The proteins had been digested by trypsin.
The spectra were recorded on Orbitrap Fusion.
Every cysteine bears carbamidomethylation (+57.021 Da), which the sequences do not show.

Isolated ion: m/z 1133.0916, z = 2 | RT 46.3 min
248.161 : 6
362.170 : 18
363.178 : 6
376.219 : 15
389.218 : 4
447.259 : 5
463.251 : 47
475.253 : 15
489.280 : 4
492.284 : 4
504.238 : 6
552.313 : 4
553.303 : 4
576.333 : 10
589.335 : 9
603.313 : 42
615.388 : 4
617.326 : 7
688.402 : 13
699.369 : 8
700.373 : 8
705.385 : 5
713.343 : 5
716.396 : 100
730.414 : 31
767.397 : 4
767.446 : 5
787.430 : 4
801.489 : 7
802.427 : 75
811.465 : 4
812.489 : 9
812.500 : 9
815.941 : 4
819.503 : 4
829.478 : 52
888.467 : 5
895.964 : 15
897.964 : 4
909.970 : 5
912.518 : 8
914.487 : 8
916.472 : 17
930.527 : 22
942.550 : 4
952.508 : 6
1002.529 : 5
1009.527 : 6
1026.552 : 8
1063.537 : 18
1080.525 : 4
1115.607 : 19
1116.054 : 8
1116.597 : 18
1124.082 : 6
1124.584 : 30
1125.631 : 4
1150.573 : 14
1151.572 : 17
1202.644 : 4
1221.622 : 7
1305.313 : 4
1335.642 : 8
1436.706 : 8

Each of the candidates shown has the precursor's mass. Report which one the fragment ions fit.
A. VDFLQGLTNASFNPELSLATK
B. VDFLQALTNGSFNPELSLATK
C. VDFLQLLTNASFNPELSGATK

Best fit: C
b and y ion matches: 6 for A, 9 for B and 22 for C.

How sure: 99%
Fragment annotation: 248.16 -> y2, 362.17 -> b3, 376.22 -> y4, 389.22 -> internal FLQ, 447.26 -> a4, 463.25 -> y5, 475.25 -> b4, 576.33 -> y6, 603.31 -> b5, 688.40 -> a6, 699.37 -> b6-NH3, 705.39 -> y7, 716.40 -> b6, 801.49 -> a7, 802.43 -> y8, 811.47 -> b7-H2O, 829.48 -> b7, 895.96 -> y17++, 912.52 -> b8-H2O, 916.47 -> y9, 930.53 -> b8, 952.51 -> y18++, 1026.55 -> b9-H2O, 1063.54 -> y10, 1115.61 -> b10, 1124.08 -> precursor-H2O++, 1124.58 -> precursor-NH3++, 1150.57 -> y11, 1151.57 -> y11 13C, 1202.64 -> b11, 1221.62 -> y12, 1335.64 -> y13, 1436.71 -> y14